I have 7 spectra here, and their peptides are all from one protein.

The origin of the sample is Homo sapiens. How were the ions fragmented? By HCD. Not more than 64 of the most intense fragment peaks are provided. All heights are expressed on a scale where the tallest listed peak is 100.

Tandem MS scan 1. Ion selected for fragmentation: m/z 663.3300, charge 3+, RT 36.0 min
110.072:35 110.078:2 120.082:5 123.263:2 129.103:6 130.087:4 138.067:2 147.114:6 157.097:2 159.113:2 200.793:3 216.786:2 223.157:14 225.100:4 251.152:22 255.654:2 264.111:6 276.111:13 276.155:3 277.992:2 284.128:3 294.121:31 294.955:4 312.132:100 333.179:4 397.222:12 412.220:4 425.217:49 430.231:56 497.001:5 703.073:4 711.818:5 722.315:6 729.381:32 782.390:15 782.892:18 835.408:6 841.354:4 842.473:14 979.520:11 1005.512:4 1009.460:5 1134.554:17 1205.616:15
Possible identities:
1) SSHLPSSSPEHLGLEPGEK (0.99)
Ion assignments:
y1: 147.114
y2: 276.155
y3: 333.179
y4: 430.231
y7: 729.381
y8: 842.473
y9: 979.520
y11: 1205.616
y15²⁺: 782.390
b3: 312.132
b4: 425.217
b10: 1009.460
y1-H2O: 129.103
y1-NH3: 130.087
y4-H2O: 412.220
b3-H2O: 294.121
a4: 397.222
HL-CO internal: 223.157
SH internal: 225.100
HL internal: 251.152
EPG internal: 284.128
imm. H: 110.072
y15²⁺ M+1: 782.892

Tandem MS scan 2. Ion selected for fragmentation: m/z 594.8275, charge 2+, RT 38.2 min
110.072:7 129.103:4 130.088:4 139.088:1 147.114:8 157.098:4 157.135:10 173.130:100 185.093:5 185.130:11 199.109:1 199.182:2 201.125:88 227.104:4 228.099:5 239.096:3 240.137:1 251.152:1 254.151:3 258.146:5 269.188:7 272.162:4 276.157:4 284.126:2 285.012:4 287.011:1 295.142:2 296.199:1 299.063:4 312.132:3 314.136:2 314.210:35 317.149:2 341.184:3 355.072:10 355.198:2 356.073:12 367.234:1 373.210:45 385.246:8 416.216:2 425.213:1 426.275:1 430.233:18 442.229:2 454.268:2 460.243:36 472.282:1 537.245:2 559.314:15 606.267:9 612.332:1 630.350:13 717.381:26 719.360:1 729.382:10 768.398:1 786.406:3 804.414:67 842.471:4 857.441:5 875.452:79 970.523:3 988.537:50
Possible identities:
1) SLLASSAVSPEK (0.99)
Ion assignments:
y1: 147.114
y2: 276.157
y3: 373.210
y4: 460.243
y7: 717.381
y8: 804.414
y9: 875.452
y10: 988.537
b2: 201.125
b3: 314.210
b4: 385.246
b5: 472.282
b6: 559.314
b7: 630.350
y1-H2O: 129.103
y1-NH3: 130.088
y2-H2O: 258.146
y3-H2O: 355.198
y4-H2O: 442.229
y8-H2O: 786.406
y9-H2O: 857.441
y10-H2O: 970.523
b3-H2O: 296.199
b4-H2O: 367.234
b5-H2O: 454.268
a2: 173.130
SP-CO internal: 157.098
LA-CO internal: 157.135
SP internal: 185.093
LA internal: 185.130
PE-CO internal: 199.109
PE internal: 227.104
LAS-H2O internal: 254.151
LAS internal: 272.162
SPE internal: 314.136
ASSA internal: 317.149

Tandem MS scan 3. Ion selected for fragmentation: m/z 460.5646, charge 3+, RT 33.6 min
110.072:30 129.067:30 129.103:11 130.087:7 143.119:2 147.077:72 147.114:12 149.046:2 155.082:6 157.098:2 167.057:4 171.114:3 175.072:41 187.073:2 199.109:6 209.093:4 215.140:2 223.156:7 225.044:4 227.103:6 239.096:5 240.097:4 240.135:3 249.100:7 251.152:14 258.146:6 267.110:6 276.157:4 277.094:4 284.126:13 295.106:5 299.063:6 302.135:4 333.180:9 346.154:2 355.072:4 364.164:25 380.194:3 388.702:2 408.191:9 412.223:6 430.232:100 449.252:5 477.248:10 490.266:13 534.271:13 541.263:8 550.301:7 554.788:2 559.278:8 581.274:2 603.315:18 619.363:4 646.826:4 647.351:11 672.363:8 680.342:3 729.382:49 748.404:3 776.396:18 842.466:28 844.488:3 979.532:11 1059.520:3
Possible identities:
1) SSPEHLGLEPGEK (0.99)
Ion assignments:
y1: 147.114
y2: 276.157
y3: 333.180
y4: 430.232
y5: 559.278
y6: 672.363
y7: 729.382
y8: 842.466
y9: 979.532
y9²⁺: 490.266
y10²⁺: 554.788
y11²⁺: 603.315
y12²⁺: 646.826
b2: 175.072
y1-H2O: 129.103
y1-NH3: 130.087
y2-H2O: 258.146
y4-H2O: 412.223
y5-H2O: 541.263
a2: 147.077
LG-CO internal: 143.119
PG internal: 155.082
LG internal: 171.114
GE internal: 187.073
PE-CO internal: 199.109
PE-H2O internal: 209.093
HL-CO internal: 223.156
PE internal: 227.103
EH-H2O internal: 249.100
HL internal: 251.152
EH internal: 267.110
EPG internal: 284.126
PEH-H2O internal: 346.154
PEH internal: 364.164
EHL internal: 380.194
PEHL internal: 477.248
PEHLG internal: 534.271
PEHLGL internal: 647.351
imm. H: 110.072

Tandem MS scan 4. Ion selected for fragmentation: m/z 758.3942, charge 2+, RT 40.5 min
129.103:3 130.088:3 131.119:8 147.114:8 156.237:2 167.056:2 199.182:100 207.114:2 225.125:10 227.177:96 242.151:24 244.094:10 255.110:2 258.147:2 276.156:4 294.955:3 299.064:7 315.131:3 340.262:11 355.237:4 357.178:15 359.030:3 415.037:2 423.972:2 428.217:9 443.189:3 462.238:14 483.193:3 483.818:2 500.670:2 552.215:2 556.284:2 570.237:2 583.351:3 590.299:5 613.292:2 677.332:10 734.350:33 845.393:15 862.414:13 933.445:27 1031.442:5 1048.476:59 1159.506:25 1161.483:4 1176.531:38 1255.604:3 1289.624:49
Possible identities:
1) IIIQDAQGSQWEK (0.99)
Ion assignments:
y1: 147.114
y2: 276.156
y3: 462.238
y4: 590.299
y5: 677.332
y6: 734.350
y7: 862.414
y8: 933.445
y9: 1048.476
y10: 1176.531
y11: 1289.624
b2: 227.177
b3: 340.262
b5: 583.351
y1-H2O: 129.103
y1-NH3: 130.088
y2-H2O: 258.147
y7-NH3: 845.393
y9-NH3: 1031.442
y10-NH3: 1159.506
a2: 199.182
IQ internal: 242.151
QD internal: 244.094
QDA internal: 315.131
IIQ internal: 355.237
IQD internal: 357.178
IQDA internal: 428.217
QDAQ internal: 443.189

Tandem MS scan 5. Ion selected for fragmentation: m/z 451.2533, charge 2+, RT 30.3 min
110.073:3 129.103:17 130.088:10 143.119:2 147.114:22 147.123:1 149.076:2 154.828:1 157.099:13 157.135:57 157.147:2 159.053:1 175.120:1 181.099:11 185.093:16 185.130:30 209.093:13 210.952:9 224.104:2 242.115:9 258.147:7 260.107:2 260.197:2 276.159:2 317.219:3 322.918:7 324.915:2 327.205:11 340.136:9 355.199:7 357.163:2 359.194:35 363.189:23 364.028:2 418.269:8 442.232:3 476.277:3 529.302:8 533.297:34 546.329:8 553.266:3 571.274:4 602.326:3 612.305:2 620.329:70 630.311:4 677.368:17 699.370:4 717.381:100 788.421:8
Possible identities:
1) LAPSGISEK (0.99)
Ion assignments:
y1: 147.114
y2: 276.159
y3: 363.189
y4: 476.277
y5: 533.297
y6: 620.329
y7: 717.381
y7²⁺: 359.194
y8: 788.421
b2: 185.130
y1-H2O: 129.103
y1-NH3: 130.088
y2-H2O: 258.147
y7-H2O: 699.370
a2: 157.135
PS-CO internal: 157.099
PS internal: 185.093
PSG-H2O internal: 224.104
PSG internal: 242.115
PSGI internal: 355.199
PSGIS internal: 442.232
PSGISE internal: 571.274

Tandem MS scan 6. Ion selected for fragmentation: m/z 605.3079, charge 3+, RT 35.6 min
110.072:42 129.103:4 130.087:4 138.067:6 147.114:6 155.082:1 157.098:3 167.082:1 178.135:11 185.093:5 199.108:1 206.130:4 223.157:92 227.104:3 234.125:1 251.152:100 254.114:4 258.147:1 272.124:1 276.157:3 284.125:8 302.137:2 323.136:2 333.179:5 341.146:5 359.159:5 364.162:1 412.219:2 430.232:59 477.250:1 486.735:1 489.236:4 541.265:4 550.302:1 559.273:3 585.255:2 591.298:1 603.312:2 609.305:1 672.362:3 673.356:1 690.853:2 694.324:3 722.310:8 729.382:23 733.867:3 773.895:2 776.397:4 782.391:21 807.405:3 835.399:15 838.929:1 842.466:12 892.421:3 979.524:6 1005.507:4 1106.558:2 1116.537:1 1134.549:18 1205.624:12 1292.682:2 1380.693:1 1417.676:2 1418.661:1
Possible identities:
1) HLPSSSPEHLGLEPGEK (0.99)
Ion assignments:
y1: 147.114
y2: 276.157
y3: 333.179
y4: 430.232
y5: 559.273
y6: 672.362
y7: 729.382
y8: 842.466
y9: 979.524
y11: 1205.624
y11²⁺: 603.312
y14²⁺: 733.867
y15²⁺: 782.391
y16²⁺: 838.929
b2: 251.152
b6: 609.305
b8: 835.399
b9²⁺: 486.735
y1-H2O: 129.103
y1-NH3: 130.087
y2-H2O: 258.147
y4-H2O: 412.219
y5-H2O: 541.265
a2: 223.157
a8: 807.405
PG internal: 155.082
PS-CO internal: 157.098
PS-H2O internal: 167.082
PS internal: 185.093
PE-CO internal: 199.108
PE internal: 227.104
PSS-H2O internal: 254.114
PSS internal: 272.124
EPG internal: 284.125
PSSS internal: 359.159
PEH internal: 364.162
PEHL internal: 477.250
PSSSPE internal: 585.255
imm. H: 110.072

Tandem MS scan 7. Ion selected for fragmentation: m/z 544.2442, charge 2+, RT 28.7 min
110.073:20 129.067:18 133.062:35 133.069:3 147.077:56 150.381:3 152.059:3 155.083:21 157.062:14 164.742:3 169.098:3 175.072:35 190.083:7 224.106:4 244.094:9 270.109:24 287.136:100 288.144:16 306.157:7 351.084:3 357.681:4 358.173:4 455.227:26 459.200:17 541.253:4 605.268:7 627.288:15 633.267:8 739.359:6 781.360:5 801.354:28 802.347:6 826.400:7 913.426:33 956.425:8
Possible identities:
1) SSSSFHPAPGN (0.99)
Ion assignments:
y1: 133.062
y2: 190.083
y3: 287.136
y4: 358.173
y5: 455.227
y7: 739.359
y9: 913.426
b2: 175.072
b6: 633.267
b8: 801.354
y3-NH3: 270.109
b2-H2O: 157.062
b3-H2O: 244.094
a2: 147.077
a6: 605.268
PG internal: 155.083
PA internal: 169.098
HPA internal: 306.157
SSFH internal: 459.200
imm. H: 110.073

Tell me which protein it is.
Interleukin-4 receptor subunit alpha (IL4R, P24394).

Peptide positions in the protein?
IIIQDAQGSQWEK (277-289), SLLASSAVSPEK (608-619), SSHLPSSSPEHLGLEPGEK (667-685), HLPSSSPEHLGLEPGEK (669-685), SSPEHLGLEPGEK (673-685), LAPSGISEK (780-788), SSSSFHPAPGN (791-801).

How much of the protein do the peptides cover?
64 of 825 residues; coverage 8%.